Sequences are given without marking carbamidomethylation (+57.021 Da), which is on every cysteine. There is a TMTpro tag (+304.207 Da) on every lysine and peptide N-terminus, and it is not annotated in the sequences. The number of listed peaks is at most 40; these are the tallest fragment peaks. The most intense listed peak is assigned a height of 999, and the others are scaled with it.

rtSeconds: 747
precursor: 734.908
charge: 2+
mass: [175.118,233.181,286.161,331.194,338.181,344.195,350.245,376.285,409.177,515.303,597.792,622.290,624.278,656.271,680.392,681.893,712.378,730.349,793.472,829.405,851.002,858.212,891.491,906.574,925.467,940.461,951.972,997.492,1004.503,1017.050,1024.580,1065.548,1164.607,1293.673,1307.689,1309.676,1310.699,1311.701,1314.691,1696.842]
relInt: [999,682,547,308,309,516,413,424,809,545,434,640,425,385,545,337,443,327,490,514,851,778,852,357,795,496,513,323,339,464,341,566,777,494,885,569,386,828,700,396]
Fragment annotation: 175.12 [y1 +R] | 1065.55 [y8] | 680.39 [b3 +VEF] | 793.47 [b4 +I] | 906.57 [b5 +L] | 376.29 [a1]
Best hit: VEFILEQMR (confident)
Modified residues: only the fixed ones; Chemical formula: C60[13C]7H110N14[15N]2O18S; Theoretical neutral mass: 1467.8080 Da; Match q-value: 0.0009; Species: Homo sapiens; Neutral mass: 1467.801 Da; Order taken from the database: E2-F3, E6-M8

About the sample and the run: The sample was taken from Homo sapiens. The sample: run type: fraction series; material: spinal cord tissue; extract: high-pH reversed-phase peptide fraction; fraction: 05. The protease used was trypsin. MS instrument: Orbitrap Astral | fragmentation: HCD.